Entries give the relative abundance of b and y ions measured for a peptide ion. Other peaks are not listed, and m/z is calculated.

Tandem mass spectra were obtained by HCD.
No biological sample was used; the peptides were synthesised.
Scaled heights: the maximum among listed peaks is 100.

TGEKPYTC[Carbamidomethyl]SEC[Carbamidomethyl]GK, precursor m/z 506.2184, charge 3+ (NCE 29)
add_peak(147.113, 13) y1
add_peak(159.076, 31) b2
add_peak(204.134, 9) y2
add_peak(288.119, 7) b3
add_peak(290.623, 8) y5++
add_peak(364.165, 22) y3
add_peak(370.639, 15) y6++
add_peak(389.193, 10) b7++
add_peak(421.163, 16) y7++
add_peak(493.208, 24) y4
add_peak(551.221, 12) y9++
add_peak(580.240, 90) y5
add_peak(615.268, 32) y10++
add_peak(676.330, 23) b6
add_peak(679.789, 20) y11++
add_peak(708.300, 100) y12++
add_peak(740.270, 55) y6
add_peak(777.378, 12) b7
add_peak(841.318, 12) y7
add_peak(1101.434, 25) y9

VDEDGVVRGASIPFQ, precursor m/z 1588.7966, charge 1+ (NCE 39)
add_peak(147.076, 18) y1
add_peak(294.145, 24) y2
add_peak(391.198, 49) y3
add_peak(516.194, 44) b5
add_peak(615.262, 27) b6
add_peak(1130.632, 100) y11
add_peak(1245.659, 9) y12
add_peak(1374.701, 34) y13

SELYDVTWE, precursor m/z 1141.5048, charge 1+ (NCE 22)
add_peak(217.082, 2) b2
add_peak(330.166, 14) b3
add_peak(334.140, 10) y2
add_peak(435.187, 15) y3
add_peak(493.229, 9) b4
add_peak(534.256, 12) y4
add_peak(608.256, 37) b5
add_peak(649.283, 11) y5
add_peak(707.325, 100) b6
add_peak(808.372, 96) b7
add_peak(812.346, 12) y6
add_peak(925.430, 9) y7
add_peak(994.452, 40) b8

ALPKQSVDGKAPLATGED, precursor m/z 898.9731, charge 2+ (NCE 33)
add_peak(134.045, 2) y1
add_peak(185.128, 16) b2
add_peak(263.087, 10) y2
add_peak(282.181, 36) b3
add_peak(320.109, 13) y3
add_peak(421.157, 27) y4
add_peak(492.194, 22) y5
add_peak(538.335, 29) b5
add_peak(548.311, 6) b11++
add_peak(596.838, 31) b12++
add_peak(605.278, 4) y6
add_peak(625.367, 10) b6
add_peak(653.380, 10) b13++
add_peak(702.330, 100) y7
add_peak(724.435, 4) b7
add_peak(758.386, 14) y15++
add_peak(773.368, 30) y8
add_peak(806.912, 88) y16++
add_peak(839.462, 14) b8
add_peak(863.455, 4) y17++
add_peak(896.484, 7) b9
add_peak(901.463, 5) y9
add_peak(958.484, 36) y10
add_peak(1024.579, 17) b10
add_peak(1073.511, 21) y11
add_peak(1095.616, 21) b11
add_peak(1172.579, 13) y12
add_peak(1192.668, 22) b12
add_peak(1259.611, 27) y13
add_peak(1305.753, 6) b13
add_peak(1376.790, 4) b14
add_peak(1387.670, 12) y14
add_peak(1612.818, 5) y16

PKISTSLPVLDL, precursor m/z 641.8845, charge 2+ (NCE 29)
add_peak(132.102, 18) y1
add_peak(226.155, 16) b2
add_peak(247.129, 77) y2
add_peak(339.239, 7) b3
add_peak(360.213, 28) y3
add_peak(364.221, 3) b7++
add_peak(412.747, 26) b8++
add_peak(426.271, 5) b4
add_peak(459.281, 2) y4
add_peak(462.282, 29) b9++
add_peak(518.824, 12) b10++
add_peak(527.319, 6) b5
add_peak(556.334, 62) y5
add_peak(576.337, 76) b11++
add_peak(614.351, 14) b6
add_peak(669.418, 5) y6
add_peak(727.435, 100) b7
add_peak(756.450, 1) y7
add_peak(824.488, 6) b8
add_peak(857.498, 1) y8
add_peak(923.556, 93) b9
add_peak(1036.640, 43) b10
add_peak(1057.614, 1) y10
add_peak(1151.667, 16) b11
add_peak(1185.709, 1) y11

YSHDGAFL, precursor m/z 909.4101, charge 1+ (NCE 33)
add_peak(279.170, 8) y2
add_peak(388.162, 43) b3
add_peak(503.188, 49) b4
add_peak(560.210, 38) b5
add_peak(631.247, 100) b6
add_peak(659.315, 58) y6
add_peak(746.347, 16) y7
add_peak(778.315, 42) b7

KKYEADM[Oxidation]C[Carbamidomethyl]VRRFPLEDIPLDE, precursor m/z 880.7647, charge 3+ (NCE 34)
add_peak(129.102, 100) b2++
add_peak(148.060, 24) y1
add_peak(257.197, 17) b2
add_peak(263.087, 36) y2
add_peak(376.171, 6) y3
add_peak(420.261, 7) b3
add_peak(473.224, 50) y4
add_peak(549.303, 2) b4
add_peak(586.308, 10) y5
add_peak(620.340, 2) b5
add_peak(727.356, 2) b11++
add_peak(735.367, 8) b6
add_peak(750.396, 2) y12++
add_peak(879.946, 6) y14++
add_peak(953.464, 6) y15++
add_peak(970.479, 4) b15++
add_peak(1027.993, 39) b16++
add_peak(1046.495, 4) y17++
add_peak(1084.535, 6) b17++
add_peak(1192.548, 12) y19++
add_peak(1256.596, 4) y20++

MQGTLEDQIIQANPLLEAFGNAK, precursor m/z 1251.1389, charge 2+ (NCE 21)
add_peak(147.113, 2) y1
add_peak(218.150, 9) y2
add_peak(260.106, 4) b2
add_peak(332.193, 8) y3
add_peak(389.214, 52) y4
add_peak(418.175, 9) b4
add_peak(531.260, 12) b5
add_peak(536.283, 39) y5
add_peak(607.320, 52) y6
add_peak(660.302, 22) b6
add_peak(736.362, 55) y7
add_peak(775.329, 28) b7
add_peak(849.446, 25) y8
add_peak(903.388, 28) b8
add_peak(1016.472, 76) b9
add_peak(1042.555, 11) y19++
add_peak(1059.583, 96) y10
add_peak(1093.079, 3) y20++
add_peak(1121.589, 26) y21++
add_peak(1129.556, 81) b10
add_peak(1173.626, 86) y11
add_peak(1185.619, 4) y22++
add_peak(1244.663, 70) y12
add_peak(1257.614, 35) b11
add_peak(1328.651, 47) b12
add_peak(1372.722, 100) y13
add_peak(1442.694, 39) b13
add_peak(1485.806, 79) y14
add_peak(1598.890, 19) y15
add_peak(1652.831, 5) b15
add_peak(1726.949, 6) y16
add_peak(1765.915, 9) b16
add_peak(1841.976, 9) y17
add_peak(1894.958, 8) b17
add_peak(1965.995, 5) b18
add_peak(1971.018, 4) y18